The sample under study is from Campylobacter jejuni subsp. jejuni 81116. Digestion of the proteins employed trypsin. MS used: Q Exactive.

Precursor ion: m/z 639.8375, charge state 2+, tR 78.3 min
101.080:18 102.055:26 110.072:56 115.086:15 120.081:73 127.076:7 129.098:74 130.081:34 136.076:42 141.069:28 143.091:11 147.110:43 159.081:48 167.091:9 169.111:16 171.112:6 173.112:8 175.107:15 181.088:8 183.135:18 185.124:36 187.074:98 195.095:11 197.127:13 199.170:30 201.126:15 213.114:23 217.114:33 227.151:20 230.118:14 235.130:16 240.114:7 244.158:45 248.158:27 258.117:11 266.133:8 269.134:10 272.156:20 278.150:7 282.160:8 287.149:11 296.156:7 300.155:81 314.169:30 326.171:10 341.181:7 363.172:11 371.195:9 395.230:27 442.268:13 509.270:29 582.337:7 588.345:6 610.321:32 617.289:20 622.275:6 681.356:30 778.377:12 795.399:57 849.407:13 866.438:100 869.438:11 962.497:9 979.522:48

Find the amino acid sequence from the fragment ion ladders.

From precursor m/z 639.8375 and charge 2+, the neutral mass comes to 1277.660 Da.

y ions, from the C-terminus, starting at water plus a proton (19.018):
y1 147.110: +128.092 = K
y2 248.158: +101.048 = T
y3 395.230: +147.072 = F
y4 509.270: +114.040 = N
y5 610.321: +101.051 = T
y6 681.356: +71.035 = A
y7 795.399: +114.043 = N
y8 866.438: +71.039 = A
y9 979.522: +113.084 = L/I
From the last y ion to the whole peptide (MH+): 299.15 = maybe L/I + W; order not shown

Start at 1.007 (a proton) and follow the b series from the N-terminus:
b? 187.074: +186.067 = maybe W, or A + D, or E + G; order not shown
b? 300.155: +113.081 = L/I

Result: <gap 186.067>LLANATNFTK, incomplete where a mass is shown. Leu and Ile weigh the same, so both are written L.

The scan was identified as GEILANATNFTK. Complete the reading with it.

GE weighs 186.064, for the gap of 186.067.
Its calculated mass is 1277.662 Da, and the precursor gives 1277.660.

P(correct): 99%
Assigned peaks:
mz,ion
147.110,y(1)
248.158,y(2)
395.230,y(3)
509.270,y(4)
610.321,y(5)
681.356,y(6)
341.181,y(6)^2+
795.399,y(7)
866.438,y(8)
979.522,y(9)
187.074,b(2)
300.155,b(3)
778.377,y(7)-NH3
849.407,y(8)-NH3
962.497,y(9)-NH3
272.156,a(3)
102.055,Imm-E
120.081,Imm-F